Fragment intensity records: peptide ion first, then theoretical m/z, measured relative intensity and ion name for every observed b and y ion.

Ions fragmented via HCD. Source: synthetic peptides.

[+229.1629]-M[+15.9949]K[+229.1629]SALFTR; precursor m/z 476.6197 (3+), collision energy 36
175.119(100.00) [y1+]
276.167(7.00) [y2+]
367.735(2.00) [b2++]
377.206(3.00) [b1+]
411.251(3.00) [b3++]
423.235(8.00) [y3+]
446.770(20.00) [b4++]
503.312(27.00) [b5++]
526.327(66.99) [y7++]
536.319(10.00) [y4+]
576.846(13.00) [b6++]
607.356(21.00) [y5+]
627.370(8.00) [b7++]
694.388(23.00) [y6+]
1005.617(2.00) [b5+]

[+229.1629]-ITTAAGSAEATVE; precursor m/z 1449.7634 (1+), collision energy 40
148.060(2.00) [y1+]
247.129(1.00) [y2+]
343.254(100.00) [b1+]
444.302(77.00) [b2+]
545.350(89.99) [b3+]
616.387(81.01) [b4+]
687.424(43.99) [b5+]
744.445(34.01) [b6+]
831.477(31.01) [b7+]
902.514(12.00) [b8+]
1031.557(18.99) [b9+]
1102.594(4.00) [b10+]

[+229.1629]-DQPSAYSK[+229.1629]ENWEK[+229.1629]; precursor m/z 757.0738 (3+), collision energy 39
345.197(100.00) [b1+]
346.202(11.77) [y3++]
376.276(52.93) [y1+]
473.256(64.70) [b2+]
505.318(23.54) [y2+]
646.374(5.88) [y6++]
657.341(11.77) [b4+]
668.369(11.77) [b8++]
689.890(11.77) [y7++]
691.398(17.65) [y3+]
728.378(17.65) [b5+]
732.890(11.77) [b9++]
771.422(11.77) [y8++]
789.912(11.77) [b10++]
805.441(17.65) [y4+]
882.951(5.88) [b11++]
891.441(11.77) [b6+]
898.983(35.30) [y11++]
934.483(11.77) [y5+]
947.473(5.88) [b12++]
963.012(11.77) [y12++]

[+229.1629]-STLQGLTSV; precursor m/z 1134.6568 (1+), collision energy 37
205.118(3.00) [y2+]
306.166(1.00) [y3+]
317.202(47.00) [b1+]
418.250(100.00) [b2+]
531.334(71.00) [b3+]
659.393(81.01) [b4+]
716.414(97.02) [b5+]
829.498(32.01) [b6+]
930.546(15.00) [b7+]
1017.578(5.00) [b8+]

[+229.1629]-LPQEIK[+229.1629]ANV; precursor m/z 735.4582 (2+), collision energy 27
343.254(100.00) [b1+]
564.335(26.00) [y8++]
568.366(2.00) [b3+]
584.379(10.00) [b6++]
619.897(10.00) [b7++]
660.424(6.00) [y4+]
676.919(14.00) [b8++]
697.408(5.00) [b4+]
773.508(6.00) [y5+]
810.492(2.00) [b5+]
902.551(2.00) [y6+]
1030.609(1.00) [y7+]
1127.662(42.99) [y8+]

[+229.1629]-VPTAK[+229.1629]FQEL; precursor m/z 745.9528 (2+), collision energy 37
329.239(100.00) [b1+]
426.291(1.00) [b2+]
478.321(8.00) [b5++]
527.339(3.00) [b3+]
551.855(6.00) [b6++]
581.837(8.00) [y8++]
598.376(3.00) [b4+]
615.884(10.00) [b7++]
680.405(14.00) [b8++]
893.529(7.00) [y5+]
964.567(7.00) [y6+]
1065.614(4.00) [y7+]
1162.667(75.98) [y8+]

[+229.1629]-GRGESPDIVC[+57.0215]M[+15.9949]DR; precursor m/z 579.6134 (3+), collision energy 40
175.119(35.01) [y1+]
222.150(4.00) [b2++]
250.661(1.00) [b3++]
290.146(4.00) [y2+]
315.182(12.00) [b4++]
358.698(7.00) [b5++]
407.224(1.00) [b6++]
464.738(100.00) [b7++]
521.280(23.00) [b8++]
570.814(16.00) [b9++]
597.212(3.00) [y4+]
629.357(2.00) [b4+]
650.829(4.00) [b10++]
696.280(3.00) [y5+]
716.389(1.00) [b5+]
809.364(2.00) [y6+]
924.391(1.00) [y7+]
928.469(12.00) [b7+]
1041.553(5.00) [b8+]
1140.621(2.00) [b9+]

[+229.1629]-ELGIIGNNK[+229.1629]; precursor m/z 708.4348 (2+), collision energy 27
359.213(87.99) [b1+]
376.276(37.01) [y1+]
472.297(68.02) [b2+]
490.319(18.99) [y2+]
529.318(32.01) [b3+]
604.362(13.00) [y3+]
642.402(87.01) [b4+]
661.383(100.00) [y4+]
755.486(81.01) [b5+]
774.467(79.00) [y5+]
887.551(21.00) [y6+]
944.573(68.02) [y7+]
1040.594(13.00) [b8+]
1057.657(43.99) [y8+]

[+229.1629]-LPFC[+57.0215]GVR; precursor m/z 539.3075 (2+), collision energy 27
175.119(36.01) [y1+]
331.209(2.00) [y3+]
343.254(100.00) [b1+]
368.184(4.00) [y6++]
491.239(2.00) [y4+]
587.375(7.00) [b3+]
638.308(2.00) [y5+]
735.361(97.02) [y6+]
747.406(7.00) [b4+]
804.428(14.00) [b5+]
903.496(15.00) [b6+]

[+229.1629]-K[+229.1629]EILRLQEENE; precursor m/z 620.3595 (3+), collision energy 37
148.060(53.85) [y1+]
262.103(36.54) [y2+]
294.218(30.78) [b1++]
358.739(100.00) [b2++]
391.146(3.85) [y3+]
415.281(63.49) [b3++]
471.823(48.07) [b4++]
549.874(30.78) [b5++]
587.428(9.62) [b1+]
606.416(44.25) [b6++]
670.445(21.16) [b7++]
716.471(7.70) [b2+]
734.966(36.54) [b8++]
799.488(46.17) [b9++]
856.509(26.93) [b10++]
917.432(5.77) [y7+]
942.639(3.85) [b4+]
1030.516(9.62) [y8+]
1143.600(15.39) [y9+]
1272.643(9.62) [y10+]

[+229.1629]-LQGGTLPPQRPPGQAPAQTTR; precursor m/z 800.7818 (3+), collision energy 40
175.119(33.01) [y1+]
276.167(5.00) [y2+]
337.185(1.00) [y6++]
343.254(35.01) [b1+]
377.214(3.00) [y3+]
471.313(17.00) [b2+]
505.273(2.00) [y4+]
513.770(3.00) [y10++]
528.334(6.00) [b3+]
562.296(16.00) [y11++]
576.310(2.00) [y5+]
585.356(11.00) [b4+]
639.380(12.00) [b10++]
640.347(4.00) [y12++]
673.363(18.01) [y6+]
686.403(58.01) [b5+]
704.376(1.00) [y13++]
744.400(13.00) [y7+]
752.903(3.00) [y14++]
764.943(1.00) [b13++]
799.488(56.01) [b6+]
801.429(50.00) [y15++]
828.973(12.00) [b14++]
857.971(4.00) [y16++]
864.491(9.00) [b15++]
872.458(4.00) [y8+]
908.495(2.00) [y17++]
929.480(14.00) [y9+]
937.006(5.00) [y18++]
948.536(5.00) [b17++]
965.516(15.00) [y19++]
1012.566(5.00) [b18++]
1026.533(21.00) [y10+]
1029.546(14.00) [y20++]
1113.613(7.00) [b20++]
1123.585(100.00) [y11+]

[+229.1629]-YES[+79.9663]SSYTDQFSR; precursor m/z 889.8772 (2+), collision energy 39
175.119(45.00) [y1+]
262.151(12.00) [y2+]
393.234(36.01) [b1+]
409.219(10.00) [y3+]
522.276(28.00) [b2+]
537.278(100.00) [y4+]
652.305(5.00) [y5+]
753.353(5.00) [y6+]
916.416(5.00) [y7+]
1003.448(6.00) [y8+]
1090.480(10.00) [y9+]